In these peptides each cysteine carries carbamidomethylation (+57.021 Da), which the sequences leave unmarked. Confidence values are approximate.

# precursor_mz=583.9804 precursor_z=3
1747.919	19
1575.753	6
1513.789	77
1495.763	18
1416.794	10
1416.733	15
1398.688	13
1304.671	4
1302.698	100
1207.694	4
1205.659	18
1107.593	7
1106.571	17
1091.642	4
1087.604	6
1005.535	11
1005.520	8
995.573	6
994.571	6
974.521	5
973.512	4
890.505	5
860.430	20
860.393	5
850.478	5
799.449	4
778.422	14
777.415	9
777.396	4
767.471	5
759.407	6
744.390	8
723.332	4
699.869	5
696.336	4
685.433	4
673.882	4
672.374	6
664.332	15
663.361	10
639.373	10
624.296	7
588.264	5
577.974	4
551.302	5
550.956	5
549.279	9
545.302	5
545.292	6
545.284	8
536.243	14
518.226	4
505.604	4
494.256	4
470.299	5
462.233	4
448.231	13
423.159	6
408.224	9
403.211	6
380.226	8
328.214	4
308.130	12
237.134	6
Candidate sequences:
- VHPNPVTDILKIDCK picked at isotope +1, 0.40
Neutral mass: 1748.919 Da (M+1 peak)
Interpreted peaks:
1747.919	19 = none
1575.753	6 = none
1513.789	77 = none
1495.763	18 = none
1416.794	10 = none
1416.733	15 = none
1398.688	13 = none
1304.671	4 = none
1302.698	100 = none
1207.694	4 = none
1205.659	18 = none
1107.593	7 = none
1106.571	17 = none
1091.642	4 = none
1087.604	6 = none
1005.535	11 = none
1005.520	8 = none
995.573	6 = none
994.571	6 = none
974.521	5 = b9+i
973.512	4 = b9
890.505	5 = none
860.430	20 = b8
860.393	5 = none
850.478	5 = none
799.449	4 = none
778.422	14 = none
777.415	9 = none
777.396	4 = none
767.471	5 = none
759.407	6 = y6-NH3
744.390	8 = none
723.332	4 = none
699.869	5 = y12-NH3(2+)
696.336	4 = none
685.433	4 = none
673.882	4 = none
672.374	6 = none
664.332	15 = none
663.361	10 = none
639.373	10 = none
624.296	7 = none
588.264	5 = none
577.974	4 = p-NH3(3+)
551.302	5 = none
550.956	5 = none
549.279	9 = none
545.302	5 = none
545.292	6 = none
545.284	8 = b5
536.243	14 = none
518.226	4 = y4-NH3
505.604	4 = none
494.256	4 = none
470.299	5 = none
462.233	4 = none
448.231	13 = b4
423.159	6 = none
408.224	9 = none
403.211	6 = none
380.226	8 = none
328.214	4 = none
308.130	12 = none
237.134	6 = b2

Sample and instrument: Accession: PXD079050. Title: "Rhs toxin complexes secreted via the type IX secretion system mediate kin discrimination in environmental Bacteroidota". The sample was obtained from Chryseobacterium nematophagum. Conditions of this sample: material: culture supernatant (secreted proteins); genotype: wild type; time: overnight culture; extract: TCA precipitation. Digest: trypsin. MS used: timsTOF HT.